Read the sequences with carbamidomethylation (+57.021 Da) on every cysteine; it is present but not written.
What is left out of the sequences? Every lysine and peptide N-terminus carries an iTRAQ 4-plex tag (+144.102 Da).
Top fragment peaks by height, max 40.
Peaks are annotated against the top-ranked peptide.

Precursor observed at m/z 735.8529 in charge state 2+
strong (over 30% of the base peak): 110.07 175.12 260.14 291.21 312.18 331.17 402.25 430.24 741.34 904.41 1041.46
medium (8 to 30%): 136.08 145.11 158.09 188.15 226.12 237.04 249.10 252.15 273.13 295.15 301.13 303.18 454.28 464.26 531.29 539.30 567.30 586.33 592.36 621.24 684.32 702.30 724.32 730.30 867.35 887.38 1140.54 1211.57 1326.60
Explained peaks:
b2: 331.17
immonium H: 110.07
b3: 430.24
y1: 175.12
y2: 312.18
y7: 904.41
b1: 260.14
y6: 741.34
a3: 402.25
y8: 1041.46
y2-NH3: 295.15
b4: 567.30
internal HY: 301.13
a2: 303.18
internal HY-CO: 273.13
cleaved tag: 145.11
a4: 539.30
y1-NH3: 158.09
immonium Y: 136.08
y7-NH3: 887.38
y6-NH3: 724.32
y10: 1211.57
y9: 1140.54
y5: 684.32
Peptide call: DAVHYGGWEHR
ID confidence: 99%
Other possibilities: none close
Modified residues: only the fixed ones
From protein: Neutral alpha-glucosidase AB (Ganab, Q8BHN3)
Residues: 559-569
Organism: Mus musculus

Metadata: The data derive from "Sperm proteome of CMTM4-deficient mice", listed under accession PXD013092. Sample source (organism): Mus musculus. Recorded for this sample: material: sperm; itraq mix: Cmtm4 knockout and wild type. Cleaved with trypsin. These spectra were measured on Q Exactive.